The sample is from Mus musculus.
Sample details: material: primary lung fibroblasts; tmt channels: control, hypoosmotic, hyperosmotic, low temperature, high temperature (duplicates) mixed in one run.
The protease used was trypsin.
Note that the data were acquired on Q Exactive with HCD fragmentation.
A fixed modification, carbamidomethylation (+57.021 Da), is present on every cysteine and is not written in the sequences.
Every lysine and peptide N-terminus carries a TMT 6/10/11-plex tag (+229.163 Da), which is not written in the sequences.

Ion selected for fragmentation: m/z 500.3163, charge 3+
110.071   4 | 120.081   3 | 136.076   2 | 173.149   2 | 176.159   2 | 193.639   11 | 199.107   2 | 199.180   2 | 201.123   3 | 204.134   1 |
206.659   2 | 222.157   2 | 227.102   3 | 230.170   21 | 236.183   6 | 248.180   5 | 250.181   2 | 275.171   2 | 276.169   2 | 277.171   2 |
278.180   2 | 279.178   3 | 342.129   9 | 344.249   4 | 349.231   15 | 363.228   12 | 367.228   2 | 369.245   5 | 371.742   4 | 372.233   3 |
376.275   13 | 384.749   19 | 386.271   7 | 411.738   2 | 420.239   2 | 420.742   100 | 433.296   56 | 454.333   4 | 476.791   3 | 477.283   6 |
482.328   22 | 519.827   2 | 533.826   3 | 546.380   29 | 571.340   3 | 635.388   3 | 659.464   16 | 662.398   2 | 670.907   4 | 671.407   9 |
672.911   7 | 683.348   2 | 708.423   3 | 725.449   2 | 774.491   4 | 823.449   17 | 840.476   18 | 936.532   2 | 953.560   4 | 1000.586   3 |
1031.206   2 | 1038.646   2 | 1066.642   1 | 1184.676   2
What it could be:
1) RIPEDILGK: very high
Modifications: only the fixed ones | Formula: C62[13C]8H121N15[15N]2O18 | Theoretical neutral mass: 1497.9285 Da | Error: -0.9 ppm | Explained intensity: 73% | Bonds covered: 7 of 8 | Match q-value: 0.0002 | From protein: Dual specificity mitogen-activated protein kinase kinase 2 (Map2k2, Q63932) | Neutral mass: 1497.927 Da | Order taken from the database: P3-E4
Assigned peaks:
110.071   4 "unknown" | 120.081   3 "unknown" | 136.076   2 "unknown" | 173.149   2 "unknown" | 176.159   2 "unknown" | 193.639   11 "b1^2+" | 199.107   2 "internal PE-28" | 199.180   2 "unknown" | 201.123   3 "unknown" | 204.134   1 "unknown" |
206.659   2 "unknown" | 222.157   2 "unknown" | 227.102   3 "internal PE" | 230.170   21 "cleaved tag" | 236.183   6 "unknown" | 248.180   5 "unknown" | 250.181   2 "b2^2+" | 275.171   2 "unknown" | 276.169   2 "unknown" | 277.171   2 "unknown" |
278.180   2 "unknown" | 279.178   3 "unknown" | 342.129   9 "internal PED" | 344.249   4 "unknown" | 349.231   15 "unknown" | 363.228   12 "b4^2+" | 367.228   2 "unknown" | 369.245   5 "unknown" | 371.742   4 "unknown" | 372.233   3 "unknown" |
376.275   13 "y1" | 384.749   19 "unknown" | 386.271   7 "b1" | 411.738   2 "b5-18^2+" | 420.239   2 "unknown" | 420.742   100 "b5^2+" | 433.296   56 "y2" | 454.333   4 "unknown" | 476.791   3 "unknown" | 477.283   6 "b6^2+" |
482.328   22 "b2-17" | 519.827   2 "unknown" | 533.826   3 "b7^2+" | 546.380   29 "y3" | 571.340   3 "unknown" | 635.388   3 "unknown" | 659.464   16 "y4" | 662.398   2 "unknown" | 670.907   4 "unknown" | 671.407   9 "unknown" |
672.911   7 "unknown" | 683.348   2 "unknown" | 708.423   3 "b4-17" | 725.449   2 "b4" | 774.491   4 "y5" | 823.449   17 "b5-17" | 840.476   18 "b5" | 936.532   2 "b6-17" | 953.560   4 "b6" | 1000.586   3 "y7" |
1031.206   2 "unknown" | 1038.646   2 "a7" | 1066.642   1 "b7" | 1184.676   2 "unknown"